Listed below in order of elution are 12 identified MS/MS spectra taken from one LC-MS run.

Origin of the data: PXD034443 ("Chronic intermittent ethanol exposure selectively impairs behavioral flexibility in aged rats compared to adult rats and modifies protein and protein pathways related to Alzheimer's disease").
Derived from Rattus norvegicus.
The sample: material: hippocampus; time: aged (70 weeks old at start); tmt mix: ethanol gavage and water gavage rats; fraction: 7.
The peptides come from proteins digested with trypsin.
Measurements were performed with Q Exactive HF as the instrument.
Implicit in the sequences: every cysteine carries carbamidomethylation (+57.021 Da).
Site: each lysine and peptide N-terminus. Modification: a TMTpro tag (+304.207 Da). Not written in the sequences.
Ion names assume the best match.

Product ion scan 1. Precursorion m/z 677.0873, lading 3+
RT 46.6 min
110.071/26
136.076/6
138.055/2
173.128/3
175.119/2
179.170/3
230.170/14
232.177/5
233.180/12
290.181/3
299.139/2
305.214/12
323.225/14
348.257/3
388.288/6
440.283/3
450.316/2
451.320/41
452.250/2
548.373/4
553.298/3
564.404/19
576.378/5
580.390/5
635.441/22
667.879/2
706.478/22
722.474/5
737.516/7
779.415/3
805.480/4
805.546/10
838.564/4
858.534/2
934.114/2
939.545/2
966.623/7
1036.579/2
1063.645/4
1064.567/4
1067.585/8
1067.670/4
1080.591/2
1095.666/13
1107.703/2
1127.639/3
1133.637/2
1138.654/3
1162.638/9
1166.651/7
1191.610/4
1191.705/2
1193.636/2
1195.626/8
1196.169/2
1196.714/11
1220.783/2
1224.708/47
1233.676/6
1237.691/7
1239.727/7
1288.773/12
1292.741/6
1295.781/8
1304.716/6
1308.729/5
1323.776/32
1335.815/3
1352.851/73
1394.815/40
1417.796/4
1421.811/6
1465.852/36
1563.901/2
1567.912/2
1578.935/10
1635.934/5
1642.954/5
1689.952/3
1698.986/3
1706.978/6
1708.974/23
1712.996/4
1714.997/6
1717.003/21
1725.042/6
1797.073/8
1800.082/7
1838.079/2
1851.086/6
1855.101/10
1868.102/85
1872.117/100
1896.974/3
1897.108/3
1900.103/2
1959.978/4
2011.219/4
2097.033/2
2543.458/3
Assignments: y1 +K at 451.320 | y2 +L at 564.404 | y3 +A at 635.441 | y4 +A at 706.478 | y5 +V at 805.546 | y9 at 1292.741 | b1 +K at 737.516 | b2 +T at 838.564 | b3 +Q at 966.623 | b4 +E at 1095.666 | b5 +E at 1224.708 | b6 +V at 1323.776 | b7 +A at 1394.815 | b8 +A at 1465.852 | b9 +L at 1578.935 | a4 at 1067.670 | a5 at 1196.714 | a6 at 1295.781 | whole tag at 305.214
Likeliest peptide: KTQEEVAALK
Confidence: near certain, 99%
Theoretical neutral mass: 2028.2401 Da; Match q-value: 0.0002

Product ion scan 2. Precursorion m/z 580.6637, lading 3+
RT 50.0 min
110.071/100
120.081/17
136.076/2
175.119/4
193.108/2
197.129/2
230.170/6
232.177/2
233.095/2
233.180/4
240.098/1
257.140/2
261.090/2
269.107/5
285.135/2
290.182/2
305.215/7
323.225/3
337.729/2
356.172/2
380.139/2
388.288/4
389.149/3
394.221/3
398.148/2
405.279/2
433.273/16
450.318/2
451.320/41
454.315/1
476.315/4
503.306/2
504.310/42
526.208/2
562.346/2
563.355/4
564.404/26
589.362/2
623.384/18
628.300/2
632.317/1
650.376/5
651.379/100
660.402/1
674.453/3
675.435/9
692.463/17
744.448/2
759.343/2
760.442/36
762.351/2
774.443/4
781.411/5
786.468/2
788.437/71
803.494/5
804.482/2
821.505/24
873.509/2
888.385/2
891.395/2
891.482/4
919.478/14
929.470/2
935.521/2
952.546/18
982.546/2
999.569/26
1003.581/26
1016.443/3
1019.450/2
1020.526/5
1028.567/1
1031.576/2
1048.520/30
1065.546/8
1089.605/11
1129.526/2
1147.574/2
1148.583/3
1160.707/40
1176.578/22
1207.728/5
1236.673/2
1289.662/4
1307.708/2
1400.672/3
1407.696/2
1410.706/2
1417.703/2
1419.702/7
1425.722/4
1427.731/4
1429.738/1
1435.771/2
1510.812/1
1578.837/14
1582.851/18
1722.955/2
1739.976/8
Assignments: y1 +K at 451.320 | y2 +L at 564.404 | y3 +Q at 692.463 | y4 +E at 821.505 | y5 +M at 952.546 | y6 +H at 1089.605 | y7 +F at 1236.673 | y8 +A at 1307.708 | b1 +Q at 433.273 | b2 +A at 504.310 | b3 +F at 651.379 | b4 +H at 788.437 | b5 +M at 919.478 | b6 +E at 1048.520 | b7 +Q at 1176.578 | b8 +L at 1289.662 | y3-H2O at 674.453 | y3-NH3 at 675.435 | y4-H2O at 803.494 | y4-NH3 at 804.482 | y5-NH3 at 935.521 | a1 at 405.279 | a2 at 476.315 | a3 at 623.384 | a4 at 760.442 | a5 at 891.482 | a6 at 1020.526 | a7 at 1148.583 | parent at 1739.976 | int ME-CO at 233.095 | int FH-CO at 257.140 | int ME at 261.090 | int HM at 269.107 | int FH at 285.135 | int AFH at 356.172 | int HME-H2O at 380.139 | int MEQ at 389.149 | int HME at 398.148 | int HMEQ at 526.208 | H immonium at 110.071 | F immonium at 120.081 | whole tag at 305.215
Likeliest peptide: QAFHMEQLK
Confidence: near certain, 99%
Theoretical neutral mass: 1738.9686 Da; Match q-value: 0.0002
Likely also present: GNLANVIR [z=2] - y1 at 175.119 | b3 at 589.362 | b4 at 660.402 | b5 at 774.443 | b6 at 873.509

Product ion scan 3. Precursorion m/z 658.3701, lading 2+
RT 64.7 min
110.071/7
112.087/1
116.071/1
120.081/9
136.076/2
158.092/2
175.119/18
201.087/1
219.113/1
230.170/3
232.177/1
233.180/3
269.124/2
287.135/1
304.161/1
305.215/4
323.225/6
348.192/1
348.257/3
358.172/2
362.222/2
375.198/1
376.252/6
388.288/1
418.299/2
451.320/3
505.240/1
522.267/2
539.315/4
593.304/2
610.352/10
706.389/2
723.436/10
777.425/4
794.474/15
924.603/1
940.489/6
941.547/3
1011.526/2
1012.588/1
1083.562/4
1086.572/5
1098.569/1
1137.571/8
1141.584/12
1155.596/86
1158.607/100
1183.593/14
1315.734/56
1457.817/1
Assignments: y1 +R at 175.119 | y2 +E at 304.161 | y3 +A at 375.198 | y4 +F at 522.267 | y5 +A at 593.304 | y6 +L at 706.389 | y7 +A at 777.425 | y8 +Y at 940.489 | b1 +A at 376.252 | b2 +Y at 539.315 | b3 +A at 610.352 | b4 +L at 723.436 | b5 +A at 794.474 | b6 +F at 941.547 | b7 +A at 1012.588 | y1-NH3 at 158.092 | y2-NH3 at 287.135 | y3-NH3 at 358.172 | y4-NH3 at 505.240 | a1 at 348.257 | parent at 1315.734 | int YAL at 348.192 | R-NH3 immonium at 112.087 | F immonium at 120.081 | Y immonium at 136.076 | whole tag at 305.215
Likeliest peptide: AYALAFAER
Confidence: near certain, 99%
Theoretical neutral mass: 1314.7257 Da; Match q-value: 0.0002

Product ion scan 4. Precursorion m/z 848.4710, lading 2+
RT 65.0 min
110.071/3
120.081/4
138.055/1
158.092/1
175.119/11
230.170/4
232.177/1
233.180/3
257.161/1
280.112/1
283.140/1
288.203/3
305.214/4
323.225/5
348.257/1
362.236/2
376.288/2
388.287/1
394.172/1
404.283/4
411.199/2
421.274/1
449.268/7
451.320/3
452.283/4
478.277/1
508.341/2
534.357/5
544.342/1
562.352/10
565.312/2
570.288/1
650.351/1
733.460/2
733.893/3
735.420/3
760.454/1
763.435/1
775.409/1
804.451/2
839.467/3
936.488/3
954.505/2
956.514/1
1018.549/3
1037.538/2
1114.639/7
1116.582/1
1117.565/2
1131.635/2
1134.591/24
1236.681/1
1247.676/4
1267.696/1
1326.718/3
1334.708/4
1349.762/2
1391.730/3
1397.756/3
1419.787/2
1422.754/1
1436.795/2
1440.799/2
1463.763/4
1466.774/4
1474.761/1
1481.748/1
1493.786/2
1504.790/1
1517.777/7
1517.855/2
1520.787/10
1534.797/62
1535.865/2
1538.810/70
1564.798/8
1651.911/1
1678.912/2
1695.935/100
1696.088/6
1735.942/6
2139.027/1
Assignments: y1 +R at 175.119 | y4 +GFV at 478.277 | y5 +S at 565.312 | y9 at 936.488 | y10 +T at 1037.538 | y11 +P at 1134.591 | y12 +L at 1247.676 | y13 +S at 1334.708 | b1 +G at 362.236 | b2 +S at 449.268 | b3 +L at 562.352 | b5 +PT at 760.454 | b8 +SGN at 1018.549 | b9 +I at 1131.635 | b12 +SGF at 1422.754 | y1-NH3 at 158.092 | y2-NH3 at 257.161 | y7-NH3 at 775.409 | y11-H2O at 1116.582 | y11-NH3 at 1117.565 | b3-H2O at 544.342 | b13-NH3 at 1504.790 | a2 at 421.274 | a3 at 534.357 | parent-H2O 2+ at 839.467 | parent at 1695.935 | int PTSGNI at 570.288 | F immonium at 120.081 | whole tag at 305.214
Likeliest peptide: GSLPTSGNISGFVR
Confidence: near certain, 99%
Theoretical neutral mass: 1694.9276 Da; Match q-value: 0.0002

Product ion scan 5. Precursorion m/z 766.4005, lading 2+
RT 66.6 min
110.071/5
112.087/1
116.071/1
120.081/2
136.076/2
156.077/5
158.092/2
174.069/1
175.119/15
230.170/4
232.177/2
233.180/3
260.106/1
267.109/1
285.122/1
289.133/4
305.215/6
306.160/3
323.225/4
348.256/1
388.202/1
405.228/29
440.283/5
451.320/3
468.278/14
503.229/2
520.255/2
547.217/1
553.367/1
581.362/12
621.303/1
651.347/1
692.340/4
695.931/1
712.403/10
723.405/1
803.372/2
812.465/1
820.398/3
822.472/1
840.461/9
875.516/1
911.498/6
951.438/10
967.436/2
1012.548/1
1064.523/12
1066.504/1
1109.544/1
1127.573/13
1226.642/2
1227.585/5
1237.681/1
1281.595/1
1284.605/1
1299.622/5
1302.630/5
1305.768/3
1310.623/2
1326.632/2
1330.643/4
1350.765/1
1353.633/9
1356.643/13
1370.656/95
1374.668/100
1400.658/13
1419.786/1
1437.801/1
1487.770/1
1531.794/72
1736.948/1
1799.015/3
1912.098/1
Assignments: y1 +R at 175.119 | y2 +M at 306.160 | y3 +V at 405.228 | y4 +D at 520.255 | y5 +T at 621.303 | y6 +A at 692.340 | y7 +Q at 820.398 | y8 +M at 951.438 | y9 +I at 1064.523 | b1 +Y at 468.278 | b2 +I at 581.362 | b3 +M at 712.403 | b4 +Q at 840.461 | b5 +A at 911.498 | b6 +T at 1012.548 | b7 +D at 1127.573 | b8 +V at 1226.642 | y1-NH3 at 158.092 | y2-NH3 at 289.133 | y3-NH3 at 388.202 | y4-NH3 at 503.229 | y7-NH3 at 803.372 | a1 at 440.283 | a2 at 553.367 | a4 at 812.465 | parent at 1531.794 | R-NH3 immonium at 112.087 | Y immonium at 136.076 | whole tag at 305.215
Likeliest peptide: YIMQATDVMR
Confidence: near certain, 99%
Theoretical neutral mass: 1530.7859 Da; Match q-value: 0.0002

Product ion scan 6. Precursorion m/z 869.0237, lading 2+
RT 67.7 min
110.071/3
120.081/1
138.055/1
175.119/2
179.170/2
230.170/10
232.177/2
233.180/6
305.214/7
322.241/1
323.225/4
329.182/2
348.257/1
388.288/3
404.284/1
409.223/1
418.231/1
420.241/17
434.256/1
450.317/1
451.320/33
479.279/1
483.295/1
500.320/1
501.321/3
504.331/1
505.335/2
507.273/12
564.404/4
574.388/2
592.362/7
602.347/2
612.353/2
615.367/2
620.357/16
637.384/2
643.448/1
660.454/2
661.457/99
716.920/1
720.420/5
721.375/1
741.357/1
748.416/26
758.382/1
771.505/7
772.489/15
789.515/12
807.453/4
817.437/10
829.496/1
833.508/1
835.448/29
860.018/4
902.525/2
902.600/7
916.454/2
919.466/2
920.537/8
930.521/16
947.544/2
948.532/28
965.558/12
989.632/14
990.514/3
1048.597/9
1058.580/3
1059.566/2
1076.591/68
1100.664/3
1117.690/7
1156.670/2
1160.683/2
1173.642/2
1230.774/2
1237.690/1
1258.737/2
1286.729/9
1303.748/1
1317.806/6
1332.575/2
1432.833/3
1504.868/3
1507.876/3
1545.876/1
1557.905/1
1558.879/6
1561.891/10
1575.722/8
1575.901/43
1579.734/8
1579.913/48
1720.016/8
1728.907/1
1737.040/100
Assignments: y1 +K at 451.320 | y2 +L at 564.404 | y3 +P at 661.457 | y4 +Q at 789.515 | y5 +L at 902.600 | y6 +S at 989.632 | y7 +Q at 1117.690 | y8 +L at 1230.774 | y9 +S at 1317.806 | b1 +D at 420.241 | b2 +S at 507.273 | b3 +L at 620.357 | b4 +Q at 748.416 | b5 +S at 835.448 | b6 +L at 948.532 | b7 +Q at 1076.591 | b8 +P at 1173.642 | b9 +L at 1286.729 | y3-H2O at 643.448 | y4-H2O at 771.505 | y4-NH3 at 772.489 | y7-NH3 at 1100.664 | b3-H2O at 602.347 | b5-H2O at 817.437 | b6-H2O at 930.521 | b7-H2O at 1058.580 | b7-NH3 at 1059.566 | a2 at 479.279 | a3 at 592.362 | a4 at 720.420 | a5 at 807.453 | a6 at 920.537 | a7 at 1048.597 | a9 at 1258.737 | parent-H2O 2+ at 860.018 | parent at 1737.040 | int SLQ at 329.182 | whole tag at 305.214
Likeliest peptide: DSLQSLQPLK
Confidence: near certain, 99%
Theoretical neutral mass: 1736.0329 Da; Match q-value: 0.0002

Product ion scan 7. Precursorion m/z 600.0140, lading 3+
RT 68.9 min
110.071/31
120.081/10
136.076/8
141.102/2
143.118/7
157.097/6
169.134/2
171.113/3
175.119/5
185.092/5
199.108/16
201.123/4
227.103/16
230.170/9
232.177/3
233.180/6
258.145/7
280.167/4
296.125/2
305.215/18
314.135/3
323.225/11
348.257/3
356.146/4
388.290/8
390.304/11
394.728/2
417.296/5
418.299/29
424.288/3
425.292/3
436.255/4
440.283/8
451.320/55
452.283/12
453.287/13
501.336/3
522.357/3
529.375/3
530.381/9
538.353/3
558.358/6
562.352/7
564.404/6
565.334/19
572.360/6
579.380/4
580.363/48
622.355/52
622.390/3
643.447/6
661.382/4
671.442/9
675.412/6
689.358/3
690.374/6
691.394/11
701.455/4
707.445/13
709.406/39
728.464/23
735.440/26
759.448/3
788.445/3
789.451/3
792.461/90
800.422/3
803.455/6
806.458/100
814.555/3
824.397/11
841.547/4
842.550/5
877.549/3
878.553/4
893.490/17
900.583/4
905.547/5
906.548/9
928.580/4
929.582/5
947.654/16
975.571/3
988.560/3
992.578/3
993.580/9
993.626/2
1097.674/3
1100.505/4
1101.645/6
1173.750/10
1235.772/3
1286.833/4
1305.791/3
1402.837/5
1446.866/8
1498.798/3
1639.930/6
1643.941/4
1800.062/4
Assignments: y1 +K at 451.320 | y2 +E at 580.363 | y3 +E at 709.406 | y4 +P at 806.458 | y5 +S at 893.490 | b1 +I at 418.299 | b2 +M(+15.99) at 565.334 | b3 +G at 622.355 | b4 +L at 735.440 | b5 +G at 792.461 | b6 +L at 905.547 | b7 +S at 992.578 | y2-H2O at 562.352 | y3-H2O at 691.394 | y4-H2O at 788.445 | y4-H2O 2+ at 394.728 | y6-H2O at 988.560 | b2-CH4SO at 501.336 | b3-CH4SO at 558.358 | b4-CH4SO at 671.442 | b5-CH4SO at 728.464 | b6-CH4SO at 841.547 | b7-CH4SO at 928.580 | a1 at 390.304 | a4 at 707.445 | a6 at 877.549 | int GL-CO at 143.118 | int SP-CO at 157.097 | int GL at 171.113 | int SP at 185.092 | int PE-CO at 199.108 | int LS at 201.123 | int PE at 227.103 | int GLS at 258.145 | int SPE-H2O at 296.125 | int SPE at 314.135 | int PEE at 356.146 | whole tag at 305.215 | b7-CH4SO M+1 at 929.582
Likeliest peptide: IM(+15.99)GLGLSPEEK
Confidence: near certain, 99%
Theoretical neutral mass: 1797.0203 Da; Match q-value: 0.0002

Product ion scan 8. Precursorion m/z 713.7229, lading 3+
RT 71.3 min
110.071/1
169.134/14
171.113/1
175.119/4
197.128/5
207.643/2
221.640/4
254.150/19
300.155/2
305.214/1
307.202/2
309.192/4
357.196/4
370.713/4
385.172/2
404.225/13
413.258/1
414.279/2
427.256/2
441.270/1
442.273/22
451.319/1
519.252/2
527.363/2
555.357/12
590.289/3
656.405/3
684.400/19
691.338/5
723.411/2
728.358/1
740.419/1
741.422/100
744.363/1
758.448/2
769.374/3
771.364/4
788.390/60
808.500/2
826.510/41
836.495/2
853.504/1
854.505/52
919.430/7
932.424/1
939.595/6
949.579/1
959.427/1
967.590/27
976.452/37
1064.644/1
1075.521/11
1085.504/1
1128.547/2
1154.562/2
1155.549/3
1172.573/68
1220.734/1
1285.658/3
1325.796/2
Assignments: y1 +R at 175.119 | y3 +TQ at 404.225 | y4 +D at 519.252 | y5 +A at 590.289 | y6 +T at 691.338 | y7 +P at 788.390 | y8 +M at 919.430 | y9 +G at 976.452 | y10 +V at 1075.521 | y11 +P at 1172.573 | y12 +L at 1285.658 | b1 +H at 442.273 | b1 2+ at 221.640 | b2 +L at 555.357 | b3 +E at 684.400 | b4 +G at 741.422 | b5 +L at 854.505 | b6 +L at 967.590 | b7 +P at 1064.644 | b9 +VG at 1220.734 | y7-NH3 at 771.364 | y9-NH3 at 959.427 | y11-H2O at 1154.562 | y11-NH3 at 1155.549 | b4-H2O at 723.411 | b5-H2O at 836.495 | b6-H2O at 949.579 | a1 at 414.279 | a2 at 527.363 | a3 at 656.405 | a5 at 826.510 | a6 at 939.595 | int PV-CO at 169.134 | int GL at 171.113 | int PV at 197.128 | int PVG at 254.150 | int LEG at 300.155 | int PTAD at 385.172 | H immonium at 110.071 | whole tag at 305.214
Likeliest peptide: HLEGLLPVGMPTADTQR
Confidence: near certain, 99%
Theoretical neutral mass: 2138.1479 Da; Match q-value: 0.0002

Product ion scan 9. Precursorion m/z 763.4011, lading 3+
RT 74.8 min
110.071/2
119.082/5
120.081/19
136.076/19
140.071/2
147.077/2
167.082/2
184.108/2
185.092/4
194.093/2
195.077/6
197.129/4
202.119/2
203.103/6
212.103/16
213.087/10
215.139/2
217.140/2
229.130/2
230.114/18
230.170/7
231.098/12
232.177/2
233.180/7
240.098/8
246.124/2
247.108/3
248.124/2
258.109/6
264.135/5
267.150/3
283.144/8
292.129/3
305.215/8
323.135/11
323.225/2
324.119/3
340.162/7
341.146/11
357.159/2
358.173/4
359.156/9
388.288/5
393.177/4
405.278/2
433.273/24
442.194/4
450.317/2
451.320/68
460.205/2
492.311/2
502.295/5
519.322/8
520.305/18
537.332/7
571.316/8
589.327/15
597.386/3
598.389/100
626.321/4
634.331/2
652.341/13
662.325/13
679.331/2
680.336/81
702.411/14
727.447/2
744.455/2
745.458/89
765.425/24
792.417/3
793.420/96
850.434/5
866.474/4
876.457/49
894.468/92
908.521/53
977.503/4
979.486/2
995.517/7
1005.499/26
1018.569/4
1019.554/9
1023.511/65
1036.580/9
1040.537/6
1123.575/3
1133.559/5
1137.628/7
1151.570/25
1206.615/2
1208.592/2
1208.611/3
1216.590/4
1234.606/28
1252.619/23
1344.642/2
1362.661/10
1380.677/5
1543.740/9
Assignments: y1 +K at 451.320 | y2 +F at 598.389 | y3 +F at 745.458 | y4 +Y at 908.521 | y5 +Q at 1036.580 | y6 +T at 1137.628 | b1 +Q at 433.273 | b2 +S at 520.305 | b3 +C at 680.336 | b4 +I at 793.420 | b5 +T at 894.468 | b6 +E at 1023.511 | b7 +Q at 1151.570 | b8 +T at 1252.619 | b9 +Q at 1380.677 | b10 +Y at 1543.740 | y3-H2O at 727.447 | y5-NH3 at 1019.554 | b2-H2O at 502.295 | b3-H2O at 662.325 | b5-H2O at 876.457 | b6-H2O at 1005.499 | b7-H2O at 1133.559 | b8-H2O at 1234.606 | b9-H2O at 1362.661 | a1 at 405.278 | a2 at 492.311 | a3 at 652.341 | a4 at 765.425 | a5 at 866.474 | a6 at 995.517 | a7 at 1123.575 | int IT-H2O at 197.129 | int QT-CO at 202.119 | int TE-CO at 203.103 | int QT-H2O at 212.103 | int TE-H2O at 213.087 | int IT at 215.139 | int QT at 230.114 | int TE at 231.098 | int EQ-H2O at 240.098 | int EQ at 258.109 | int QY-CO at 264.135 | int QY at 292.129 | int QTQ-H2O at 340.162 | int TEQ-H2O at 341.146 | int QTQ at 358.173 | int TEQ at 359.156 | int TQY at 393.177 | int TEQT at 460.205 | F immonium at 120.081 | Y immonium at 136.076 | whole tag at 305.215
Likeliest peptide: QSCITEQTQYFFK
Confidence: near certain, 99%
Theoretical neutral mass: 2287.1804 Da; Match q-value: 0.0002

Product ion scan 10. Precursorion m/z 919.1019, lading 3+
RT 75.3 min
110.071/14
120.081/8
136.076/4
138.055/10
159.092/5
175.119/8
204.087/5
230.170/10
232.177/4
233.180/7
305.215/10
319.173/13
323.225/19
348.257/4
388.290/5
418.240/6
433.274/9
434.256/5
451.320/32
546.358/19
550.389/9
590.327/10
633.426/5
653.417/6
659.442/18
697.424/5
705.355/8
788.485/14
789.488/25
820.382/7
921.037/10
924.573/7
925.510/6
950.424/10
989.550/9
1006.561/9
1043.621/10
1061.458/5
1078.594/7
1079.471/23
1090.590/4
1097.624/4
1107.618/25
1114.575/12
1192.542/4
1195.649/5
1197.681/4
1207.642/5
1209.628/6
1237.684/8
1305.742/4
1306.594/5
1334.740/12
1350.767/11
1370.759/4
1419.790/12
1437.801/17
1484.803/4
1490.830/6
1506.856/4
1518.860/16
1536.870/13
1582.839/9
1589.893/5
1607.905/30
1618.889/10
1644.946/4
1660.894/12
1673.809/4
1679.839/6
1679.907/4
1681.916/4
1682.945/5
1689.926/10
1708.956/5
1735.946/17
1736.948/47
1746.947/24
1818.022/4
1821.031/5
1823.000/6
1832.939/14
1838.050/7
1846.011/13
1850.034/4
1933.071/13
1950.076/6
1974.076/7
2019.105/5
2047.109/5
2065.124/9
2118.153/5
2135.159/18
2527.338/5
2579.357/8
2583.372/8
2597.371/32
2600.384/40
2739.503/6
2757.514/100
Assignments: y1 +R at 175.119 | y3 +SG at 319.173 | y4 +V at 418.240 | y6 +TA at 590.327 | y7 +D at 705.355 | y8 +D at 820.382 | b1 +Q at 433.274 | b2 +I at 546.358 | b3 +L at 659.442 | b4 +E at 788.485 | b6 +MS at 1006.561 | whole tag at 305.215
Likeliest peptide: QILEMSAEEDNLEEDDTAVSGR
Confidence: very likely, 90%
Theoretical neutral mass: 2754.2826 Da; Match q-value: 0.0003

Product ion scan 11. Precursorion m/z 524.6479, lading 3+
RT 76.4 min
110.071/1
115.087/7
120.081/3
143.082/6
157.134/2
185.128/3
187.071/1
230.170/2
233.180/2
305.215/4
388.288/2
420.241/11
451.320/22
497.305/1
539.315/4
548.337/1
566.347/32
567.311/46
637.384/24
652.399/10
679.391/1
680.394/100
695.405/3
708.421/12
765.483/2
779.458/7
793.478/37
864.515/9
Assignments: y1 +K at 451.320 | y2 +D at 566.347 | y3 +A at 637.384 | y4 +A at 708.421 | y5 +A at 779.458 | b1 +D at 420.241 | b2 +F at 567.311 | b3 +I at 680.394 | b4 +L at 793.478 | b5 +A at 864.515 | y2-H2O at 548.337 | a2 at 539.315 | a3 at 652.399 | a4 at 765.483 | int AA-CO at 115.087 | int AA at 143.082 | int LA-CO at 157.134 | int LA at 185.128 | int AD at 187.071 | F immonium at 120.081 | whole tag at 305.215
Likeliest peptide: DFILAAADK
Confidence: near certain, 99%
Theoretical neutral mass: 1570.9216 Da; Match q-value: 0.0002

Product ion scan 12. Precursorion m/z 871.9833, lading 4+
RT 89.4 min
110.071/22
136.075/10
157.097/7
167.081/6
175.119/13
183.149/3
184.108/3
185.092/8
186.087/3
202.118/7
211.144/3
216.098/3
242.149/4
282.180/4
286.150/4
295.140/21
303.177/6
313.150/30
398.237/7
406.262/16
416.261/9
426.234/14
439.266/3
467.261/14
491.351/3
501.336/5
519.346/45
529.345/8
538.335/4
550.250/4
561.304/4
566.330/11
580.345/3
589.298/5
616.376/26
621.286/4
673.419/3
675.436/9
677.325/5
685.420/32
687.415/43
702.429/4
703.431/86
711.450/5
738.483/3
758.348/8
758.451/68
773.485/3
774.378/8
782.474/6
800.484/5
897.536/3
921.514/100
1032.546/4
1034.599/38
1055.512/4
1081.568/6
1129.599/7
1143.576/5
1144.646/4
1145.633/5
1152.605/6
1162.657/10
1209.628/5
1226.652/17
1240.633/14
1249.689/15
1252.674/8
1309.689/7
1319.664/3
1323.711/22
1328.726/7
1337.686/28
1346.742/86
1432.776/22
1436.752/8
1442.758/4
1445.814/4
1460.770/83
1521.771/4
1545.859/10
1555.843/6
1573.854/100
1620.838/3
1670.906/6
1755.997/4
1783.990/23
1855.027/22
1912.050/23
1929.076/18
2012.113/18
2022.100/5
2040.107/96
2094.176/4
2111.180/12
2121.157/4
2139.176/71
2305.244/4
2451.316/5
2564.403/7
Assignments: y1 +R at 175.119 | y2 +Q at 303.177 | y3 +L at 416.261 | y4 +L at 529.345 | y5 +S at 616.376 | y6 +A at 687.415 | y7 +A at 758.451 | y8 +Y at 921.514 | y9 +L at 1034.599 | y10 +Q at 1162.657 | y11 +S at 1249.689 | y12 +P at 1346.742 | y13 +V at 1445.814 | b1 +T at 406.262 | b2 +L at 519.346 | b4 +PS at 703.431 | b5 +P at 800.484 | b6 +P at 897.536 | b9 +PEE at 1252.674 | b10 +A at 1323.711 | b11 +H at 1460.770 | b12 +L at 1573.854 | b13 +P at 1670.906 | b14 +L at 1783.990 | b15 +A at 1855.027 | b16 +G at 1912.050 | b17 +Q at 2040.107 | b18 +V at 2139.176 | b21 +PSQ at 2451.316 | b22 +L at 2564.403 | y2-NH3 at 286.150 | y10-H2O at 1144.646 | y10-NH3 at 1145.633 | y12-H2O at 1328.726 | b2-H2O at 501.336 | b4-H2O at 685.420 | b5-H2O at 782.474 | b11-H2O at 1442.758 | b12-H2O at 1555.843 | b17-H2O at 2022.100 | b18-H2O at 2121.157 | b20-H2O at 2305.244 | a2 at 491.351 | a4 at 675.436 | a11 at 1432.776 | a12 at 1545.859 | a14 at 1755.997 | a17 at 2012.113 | a18 at 2111.180 | int PS-CO at 157.097 | int PS-H2O at 167.081 | int LP-CO at 183.149 | int PS at 185.092 | int GQ at 186.087 | int LP at 211.144 | int SQ at 216.098 | int QL at 242.149 | int PLA at 282.180 | int PSQ-H2O at 295.140 | int PSQ at 313.150 | int PSQL at 426.234 | int PLAGQ at 467.261 | int PPPEE at 550.250 | int PLAGQV at 566.330 | int PSQLY at 589.298 | int PPPEEA at 621.286 | int PEEAHL at 677.325 | H immonium at 110.071 | Y immonium at 136.075
Likeliest peptide: TLPSPPPEEAHLPLAGQVPSQLYAASLLQR
Confidence: near certain, 99%
Theoretical neutral mass: 3483.9050 Da; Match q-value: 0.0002